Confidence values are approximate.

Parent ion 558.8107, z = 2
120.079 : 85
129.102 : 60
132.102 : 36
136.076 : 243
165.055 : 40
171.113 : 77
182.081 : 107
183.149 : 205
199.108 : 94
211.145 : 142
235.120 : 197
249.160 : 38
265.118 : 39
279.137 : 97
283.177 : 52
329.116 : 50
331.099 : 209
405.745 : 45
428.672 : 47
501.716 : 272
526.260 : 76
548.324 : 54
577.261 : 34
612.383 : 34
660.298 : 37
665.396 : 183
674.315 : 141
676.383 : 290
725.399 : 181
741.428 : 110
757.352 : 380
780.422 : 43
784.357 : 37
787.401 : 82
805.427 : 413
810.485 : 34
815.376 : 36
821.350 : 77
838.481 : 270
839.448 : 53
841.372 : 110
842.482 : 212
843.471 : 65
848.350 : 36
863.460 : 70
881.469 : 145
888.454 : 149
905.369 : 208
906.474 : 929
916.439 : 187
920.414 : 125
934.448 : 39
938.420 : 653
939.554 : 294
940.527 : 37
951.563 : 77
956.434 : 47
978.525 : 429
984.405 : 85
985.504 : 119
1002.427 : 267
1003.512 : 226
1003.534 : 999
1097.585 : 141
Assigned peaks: 279.137 is y(2) +LM[Oxidation] | 548.324 is y(4) +RI | 676.383 is y(5) +Q | 805.427 is y(6) +E | 906.474 is y(7) +T | 1003.534 is y(8) +P | 211.145 is b(2) +LP | 725.399 is b(6) | 838.481 is b(7) +I | 951.563 is b(8) +L | 612.383 is y(5)-CH4SO | 741.428 is y(6)-CH4SO | 183.149 is a(2) | 810.485 is a(7)
Leading candidate: LPTEQRILM[Oxidation]
Estimated confidence: 99%
Elemental formula: C48H85N13O15S
Share of listed intensity explained: 37%
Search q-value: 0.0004
Species: Homo sapiens
Order taken from the database: none
Likely co-fragmented peptide: LPGKFEDM[Oxidation]Y, charge 2, m/z 558.26; its peaks: 182.081 is y(1) | 329.116 is y(2) | 787.401 is b(7) | 848.350 is y(6) | 905.369 is y(7) | 1002.427 is y(8)

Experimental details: Sample source (organism): Homo sapiens. Proteolytic digestion was not part of the sample preparation. The experiment used Q Exactive as its mass spectrometer.